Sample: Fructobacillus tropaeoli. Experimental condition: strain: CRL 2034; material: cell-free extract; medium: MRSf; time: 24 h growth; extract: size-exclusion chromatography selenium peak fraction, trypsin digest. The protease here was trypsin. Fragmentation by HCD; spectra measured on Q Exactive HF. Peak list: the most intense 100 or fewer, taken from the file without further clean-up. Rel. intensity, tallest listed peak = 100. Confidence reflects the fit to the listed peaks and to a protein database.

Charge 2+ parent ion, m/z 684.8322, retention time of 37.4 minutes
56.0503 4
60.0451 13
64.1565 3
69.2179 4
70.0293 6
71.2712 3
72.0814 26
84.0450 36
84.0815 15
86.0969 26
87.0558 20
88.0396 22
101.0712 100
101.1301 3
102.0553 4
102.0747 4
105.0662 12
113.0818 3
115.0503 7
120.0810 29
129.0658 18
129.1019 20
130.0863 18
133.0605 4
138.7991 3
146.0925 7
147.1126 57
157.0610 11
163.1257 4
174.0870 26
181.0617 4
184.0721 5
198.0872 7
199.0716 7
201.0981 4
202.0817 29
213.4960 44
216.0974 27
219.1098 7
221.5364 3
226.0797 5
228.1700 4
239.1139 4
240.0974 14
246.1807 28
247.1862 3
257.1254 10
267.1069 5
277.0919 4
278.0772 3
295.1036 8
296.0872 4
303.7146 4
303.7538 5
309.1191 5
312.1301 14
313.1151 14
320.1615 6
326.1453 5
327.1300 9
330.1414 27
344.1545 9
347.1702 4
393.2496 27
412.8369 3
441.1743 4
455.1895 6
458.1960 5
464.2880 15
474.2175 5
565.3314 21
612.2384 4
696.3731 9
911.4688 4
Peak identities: y1 147.11, y2 246.18, y3 393.25, y4 464.29, y5 565.33, y6 696.37, y8 911.47, b2 202.08, b3 330.14, b4 458.20, y1-H2O 129.10, y1-NH3 130.09, y2-H2O 228.17, b2-H2O 184.07, b3-H2O 312.13, b3-NH3 313.12, b4-NH3 441.17, a1 87.06, a2 174.09, int(SQ-H2O) 198.09, int(SQ) 216.10, int(QQ) 257.13, int(TAF) 320.16, int(SQQ-H2O) 326.15, int(SQQ) 344.15, S immonium 60.05, V immonium 72.08, Q-NH3 immonium 84.05, K-NH3 immonium 84.08, Q immonium 101.07, F immonium 120.08, Q immonium isotope 102.07, y2 isotope 247.19
Peptide call: NSQQSQMTAFVK 0.99
PTMs: none | Formula: C57H93N17O20S | Precursor error: -0.4 ppm | Explained intensity: 68% | Bonds covered: 9 of 11 | Protein: DUF3290 domain-containing protein (FTRO_0040540, A0A3F3H128) | Neutral mass: 1367.650 Da | Residues the ladder does not order: N1-S2, S5-Q6